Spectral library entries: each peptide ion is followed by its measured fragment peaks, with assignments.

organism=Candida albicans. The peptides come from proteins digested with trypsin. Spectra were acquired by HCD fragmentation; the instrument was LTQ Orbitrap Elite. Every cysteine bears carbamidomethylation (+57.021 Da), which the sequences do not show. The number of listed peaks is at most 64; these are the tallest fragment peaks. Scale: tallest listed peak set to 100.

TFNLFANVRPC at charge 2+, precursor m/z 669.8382
101.072 , 26
102.056 , 9
110.072 , 26
120.082 , 75 immonium F
129.103 , 55
130.087 , 15
136.077 , 53
143.119 , 9
145.098 , 43
147.114 , 26
159.093 , 9
173.093 , 43
173.129 , 14
175.120 , 25
183.114 , 8
183.150 , 16
187.073 , 10
197.130 , 10
199.182 , 9
200.141 , 25
201.125 , 14
211.146 , 7
221.130 , 100 a2+
228.136 , 14
231.115 , 10 b2-H2O+
244.131 , 7
249.125 , 43 b2+
249.161 , 18
250.084 , 7
251.113 , 10
258.146 , 9
261.159 , 7
262.120 , 12
276.103 , 24 y2+
279.111 , 21
296.199 , 7
350.148 , 20
363.168 , 36 b3+
375.205 , 10 int. FNL
432.203 , 12 y3+
476.253 , 7 b4+
531.274 , 8 y4+
585.378 , 8
595.304 , 15
607.331 , 7
624.411 , 7
645.316 , 19 y5+
694.372 , 25
698.466 , 8
716.355 , 56 y6+
763.438 , 11
793.443 , 8
811.546 , 7
814.520 , 11
850.463 , 28
863.425 , 65 y7+
876.525 , 12
927.603 , 10
967.475 , 8
976.511 , 18 y8+
979.505 , 15
1090.552 , 31 y9+
1094.537 , 16
1165.572 , 16
Confidence in the match: confident

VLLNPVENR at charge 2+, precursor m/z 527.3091
101.072 , 26
105.067 , 11
110.072 , 27
120.082 , 100
129.103 , 30
130.087 , 19
136.076 , 65
141.103 , 7
147.114 , 42
158.093 , 9 y1-NH3+
159.114 , 25
169.098 , 7
169.134 , 8
175.120 , 44 y1+
183.114 , 14
185.166 , 66 a2+
187.109 , 15
199.182 , 8
201.124 , 10
211.109 , 10
211.145 , 13
213.100 , 13
213.161 , 59 b2+
216.099 , 15
218.151 , 7
221.142 , 8
228.135 , 12
229.118 , 9
235.109 , 8
235.145 , 10
239.140 , 20
241.095 , 13
244.094 , 8
244.167 , 43
260.198 , 12
263.104 , 8
271.178 , 17
289.163 , 18 y2+
300.157 , 8
307.668 , 17 y5++
331.127 , 11
331.235 , 17
341.148 , 8
341.220 , 14 int. LLN
378.132 , 10
418.208 , 8 y3+
428.235 , 19
446.264 , 14
454.237 , 7
486.221 , 11
517.301 , 23
529.371 , 9
564.329 , 13
614.330 , 67 y5+
630.385 , 19
728.372 , 37 y6+
745.413 , 38
790.392 , 9
792.445 , 9
841.459 , 35 y7+
856.446 , 15
873.471 , 12
907.466 , 9
960.504 , 31
Confidence in the match: confident

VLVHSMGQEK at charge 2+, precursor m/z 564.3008
101.072 , 11 immonium Q
101.108 , 6 immonium K
102.056 , 12 immonium E
105.067 , 6
110.072 , 98 immonium H
112.088 , 8
120.082 , 10
129.103 , 100 y1-H2O+
130.087 , 28 y1-NH3+
136.077 , 18
147.114 , 36 y1+
158.094 , 13
164.119 , 6
166.062 , 13
175.120 , 54
185.166 , 72 a2+
209.141 , 13 int. VH-CO
213.161 , 63 b2+
219.081 , 6 int. SM
220.109 , 6
225.100 , 13 int. HS
231.098 , 7
237.136 , 22 int. VH
239.151 , 7
240.136 , 16
249.124 , 7
257.162 , 16
258.146 , 15 y2-H2O+
261.156 , 6
266.152 , 6
273.120 , 6
274.189 , 67
276.156 , 14 y2+
289.162 , 6
303.216 , 8
320.162 , 16
324.166 , 6 int. VHS
389.213 , 8
395.230 , 6
399.683 , 14 y7-H2O++
408.689 , 53 y7++
421.293 , 6
435.224 , 13
449.220 , 7 y8-H2O++
458.224 , 15 y8++
461.239 , 18 y4+
506.761 , 6
514.770 , 9 y9++
515.271 , 17
566.286 , 29
591.272 , 7
592.278 , 19 y5+
647.347 , 7
670.266 , 6
679.312 , 59 y6+
704.363 , 9
756.351 , 9
773.382 , 22
816.371 , 43 y7+
884.434 , 14
885.425 , 8
901.444 , 12
915.440 , 20 y8+
923.458 , 7
Confidence in the match: confident

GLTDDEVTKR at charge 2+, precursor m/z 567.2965
101.072 , 13
102.056 , 8 immonium E
110.073 , 5
120.082 , 6
126.056 , 9
129.067 , 6
129.103 , 18
130.087 , 5
133.044 , 37
136.077 , 10
143.119 , 74 a2+
147.114 , 8
170.093 , 9
171.077 , 18
171.114 , 27 b2+
175.120 , 21 y1+
181.063 , 6
187.145 , 3
188.104 , 7
189.088 , 3
198.089 , 12
199.073 , 26
216.099 , 7
217.084 , 8
217.135 , 5
226.156 , 12
244.167 , 19 a3+
250.083 , 4
262.087 , 4
272.162 , 5 b3+
290.082 , 11
301.189 , 23
303.216 , 4 y2+
316.675 , 4
332.110 , 4 int. TDD
341.094 , 35
359.104 , 11
370.211 , 4
374.205 , 5 y6++
388.222 , 22
404.263 , 13 y3+
431.718 , 6 y7++
473.238 , 4 y8-H2O++
482.244 , 15 y8++
487.165 , 14
503.333 , 14 y4+
535.290 , 9
550.749 , 5
551.248 , 5
558.294 , 7 p-H2O++
559.754 , 47
569.256 , 4
614.337 , 4
632.344 , 100
743.376 , 13
747.404 , 23 y6+
761.386 , 13
781.310 , 4
862.432 , 21 y7+
875.337 , 5
921.418 , 15
963.478 , 42 y8+
969.498 , 5
1008.455 , 11
Confidence in the match: confident